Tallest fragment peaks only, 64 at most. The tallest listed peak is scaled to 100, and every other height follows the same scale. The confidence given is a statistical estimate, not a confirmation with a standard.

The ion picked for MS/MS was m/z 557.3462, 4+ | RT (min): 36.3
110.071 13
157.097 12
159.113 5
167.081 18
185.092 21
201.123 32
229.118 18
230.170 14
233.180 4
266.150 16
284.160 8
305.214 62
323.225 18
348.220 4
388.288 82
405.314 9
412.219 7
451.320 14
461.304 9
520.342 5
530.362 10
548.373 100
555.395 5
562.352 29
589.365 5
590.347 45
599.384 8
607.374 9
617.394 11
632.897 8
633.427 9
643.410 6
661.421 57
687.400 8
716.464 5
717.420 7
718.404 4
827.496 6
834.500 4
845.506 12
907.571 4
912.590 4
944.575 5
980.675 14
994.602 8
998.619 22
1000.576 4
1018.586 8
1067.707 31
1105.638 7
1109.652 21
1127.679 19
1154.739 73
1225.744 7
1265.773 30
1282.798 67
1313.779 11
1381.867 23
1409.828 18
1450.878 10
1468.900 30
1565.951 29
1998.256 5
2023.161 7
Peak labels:
| m/z | ion |
|---|---|
| 157.097 | internal PS-CO |
| 167.081 | internal PS-H2O |
| 185.092 | internal PS |
| 201.123 | a2 |
| 229.118 | b2 |
| 266.150 | internal PSV-H2O |
| 284.160 | internal PSV |
| 305.214 | whole tag |
| 412.219 | internal PSVQ |
| 451.320 | y1 |
| 520.342 | internal SK(+304.21) |
| 530.362 | y2-H2O |
| 548.373 | y2 |
| 562.352 | internal EK(+304.21) |
| 589.365 | internal SSK(+304.21)-H2O |
| 599.384 | internal K(+304.21)PS-H2O |
| 607.374 | internal SSK(+304.21) |
| 617.394 | internal K(+304.21)PS |
| 632.897 | y6-H2O²⁺ |
| 633.427 | a3 |
| 643.410 | b3-H2O |
| 661.421 | b3 |
| 716.464 | internal K(+304.21)PSV |
| 827.496 | b5-H2O |
| 845.506 | b5 |
| 944.575 | b6 |
| 980.675 | y3 |
| 1067.707 | y4 |
| 1154.739 | y5 |
| 1265.773 | y6-NH3 |
| 1282.798 | y6 |
| 1381.867 | y7 |
| 1450.878 | y8-H2O |
| 1468.900 | y8 |
| 1565.951 | y9 |
| 1998.256 | y10 |
Plausible peptides: {"VEK(+304.21)PSVQSSK(+304.21)PK(+304.21)": "99%"}
Theoretical neutral mass: 2225.3565 Da
Error: -0.4 ppm
Matched intensity: 68%
Bond coverage: 10 of 11
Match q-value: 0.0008
From protein: Microtubule-associated protein 6 (Map6, Q63560)
Protein positions: 549-560
Protein's organism: Rattus norvegicus
Precursor neutral mass: 2225.356 Da
Residues the ladder does not order: V1-E2

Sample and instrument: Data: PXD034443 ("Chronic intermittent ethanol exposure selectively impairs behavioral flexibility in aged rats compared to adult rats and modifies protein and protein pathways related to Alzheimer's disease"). The biological material was derived from Rattus norvegicus. Sample conditions: material: hippocampus; time: young adult (8 weeks old at start); tmt mix: ethanol gavage and water gavage rats; fraction: 10. The proteins underwent trypsin digestion. Which instrument? Q Exactive HF.